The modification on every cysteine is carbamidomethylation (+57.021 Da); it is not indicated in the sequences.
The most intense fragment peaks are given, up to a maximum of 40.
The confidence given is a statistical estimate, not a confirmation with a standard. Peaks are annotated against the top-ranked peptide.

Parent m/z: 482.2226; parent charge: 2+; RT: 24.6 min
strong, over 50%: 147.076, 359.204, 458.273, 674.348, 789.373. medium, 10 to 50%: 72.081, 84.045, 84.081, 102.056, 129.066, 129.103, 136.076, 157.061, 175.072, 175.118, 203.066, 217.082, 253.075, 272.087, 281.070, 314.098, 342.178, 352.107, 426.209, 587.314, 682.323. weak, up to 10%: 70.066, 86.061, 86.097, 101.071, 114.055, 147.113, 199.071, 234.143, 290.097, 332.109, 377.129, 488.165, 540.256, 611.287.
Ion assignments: 175.118 y(1), 359.204 y(3), 458.273 y(4), 587.314 y(5), 674.348 y(6), 789.373 y(7), 175.072 b(2), 290.097 b(3), 377.129 b(4), 342.178 y(3)-NH3, 157.061 b(2)-H2O, 272.087 b(3)-H2O, 488.165 b(5)-H2O, 147.076 a(2), 199.071 int. SE-H2O, 203.066 int. SD, 217.082 int. SE, 314.098 int. DSE-H2O, 332.109 int. DSE, 70.066 P immonium, 72.081 V immonium, 84.045 E-H2O immonium, 102.056 E immonium
Interpretation: SSDSEVPSR [99%]
Modifications: none
Elemental formula: C37H62N12O18
Observed mass: 962.431 Da
Peptide ends: one end was not made by the enzyme

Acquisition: Digestion was done with trypsin. The instrument used was Q Exactive Plus.